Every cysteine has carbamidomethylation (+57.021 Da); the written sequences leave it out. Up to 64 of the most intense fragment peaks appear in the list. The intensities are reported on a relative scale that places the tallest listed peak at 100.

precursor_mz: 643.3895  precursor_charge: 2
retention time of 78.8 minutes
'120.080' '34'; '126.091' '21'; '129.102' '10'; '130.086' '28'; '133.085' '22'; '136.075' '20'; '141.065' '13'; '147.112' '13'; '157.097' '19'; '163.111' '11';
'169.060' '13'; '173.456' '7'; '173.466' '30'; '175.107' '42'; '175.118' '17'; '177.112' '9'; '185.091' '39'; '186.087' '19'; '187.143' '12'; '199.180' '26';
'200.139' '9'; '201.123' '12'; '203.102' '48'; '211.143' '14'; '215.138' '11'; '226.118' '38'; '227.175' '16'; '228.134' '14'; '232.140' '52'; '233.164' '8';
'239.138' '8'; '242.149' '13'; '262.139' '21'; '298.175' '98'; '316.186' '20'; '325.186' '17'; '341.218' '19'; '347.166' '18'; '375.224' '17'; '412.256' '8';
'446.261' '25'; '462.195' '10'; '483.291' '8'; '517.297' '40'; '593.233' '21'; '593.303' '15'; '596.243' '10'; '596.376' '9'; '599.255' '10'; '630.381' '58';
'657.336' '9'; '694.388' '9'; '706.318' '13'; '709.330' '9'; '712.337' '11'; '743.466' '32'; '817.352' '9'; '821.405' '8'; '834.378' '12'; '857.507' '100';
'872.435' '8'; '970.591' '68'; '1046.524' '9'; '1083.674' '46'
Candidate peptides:
1) TTLLNILAALDK, probability 50%
2) TTLLNIIAALDK, probability 50%
Marked peaks (top candidate): y1-H2O at 129.102; y1-NH3 at 130.086; y1 at 147.112; a2 at 175.107; b2-H2O at 185.091; TL-CO internal at 187.143; LL-CO internal at 199.180; LN-CO internal at 200.139; b2 at 203.102; TL internal at 215.138; LL internal at 227.175; LN internal at 228.134; y2 at 262.139; b3-H2O at 298.175; b3 at 316.186; LLN internal at 341.218; y3 at 375.224; NILA internal at 412.256; y4 at 446.261; y5 at 517.297; y6 at 630.381; y7 at 743.466; y8 at 857.507; y9 at 970.591; y10 at 1083.674

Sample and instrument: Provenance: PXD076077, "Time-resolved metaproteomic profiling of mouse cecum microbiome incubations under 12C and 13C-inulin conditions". The peptides come from proteins digested with trypsin. Instrument and fragmentation method: Orbitrap Fusion, HCD.